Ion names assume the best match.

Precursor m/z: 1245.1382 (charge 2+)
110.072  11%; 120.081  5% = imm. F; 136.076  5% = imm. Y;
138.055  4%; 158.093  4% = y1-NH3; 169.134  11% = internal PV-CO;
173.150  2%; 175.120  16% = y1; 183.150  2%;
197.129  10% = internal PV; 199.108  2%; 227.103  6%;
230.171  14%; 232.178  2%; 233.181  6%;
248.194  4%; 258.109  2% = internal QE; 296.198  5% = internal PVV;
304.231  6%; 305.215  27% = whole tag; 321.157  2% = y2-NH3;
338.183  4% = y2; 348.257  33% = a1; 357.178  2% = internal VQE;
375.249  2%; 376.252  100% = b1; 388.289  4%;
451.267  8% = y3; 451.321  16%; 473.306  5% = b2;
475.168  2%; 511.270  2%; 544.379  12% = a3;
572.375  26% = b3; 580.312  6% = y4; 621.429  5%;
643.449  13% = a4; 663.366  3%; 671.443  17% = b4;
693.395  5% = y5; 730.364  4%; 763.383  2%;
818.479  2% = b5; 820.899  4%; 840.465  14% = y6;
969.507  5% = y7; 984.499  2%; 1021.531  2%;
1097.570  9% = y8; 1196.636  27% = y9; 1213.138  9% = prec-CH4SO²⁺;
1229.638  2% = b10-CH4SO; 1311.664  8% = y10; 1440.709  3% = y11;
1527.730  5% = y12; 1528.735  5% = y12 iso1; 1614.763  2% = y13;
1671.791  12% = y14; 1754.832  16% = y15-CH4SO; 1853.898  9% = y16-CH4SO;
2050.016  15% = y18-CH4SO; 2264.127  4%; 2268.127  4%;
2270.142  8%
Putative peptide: (+304.21)-APVVM(+15.99)GSSEDVQEFLEIYR
Confidence: 99%
Mods: a TMTpro tag on the N-terminus and oxidation on M5
Formula: C104[13C]7H174N24[15N]2O36S
Theoretical neutral mass: 2488.2480 Da
Bonds covered: 18 of 18
Protein: Fructose-1,6-bisphosphatase 1 (Fbp1, Q9QXD6)
Protein positions: 315-333

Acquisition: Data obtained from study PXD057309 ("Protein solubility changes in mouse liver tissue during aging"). Biological source: Mus musculus. Sample conditions: run type: fraction series; material: liver; fraction: 40. Protease: trypsin. Tandem mass spectra were obtained on Orbitrap Exploris 480 by means of HCD fragmentation.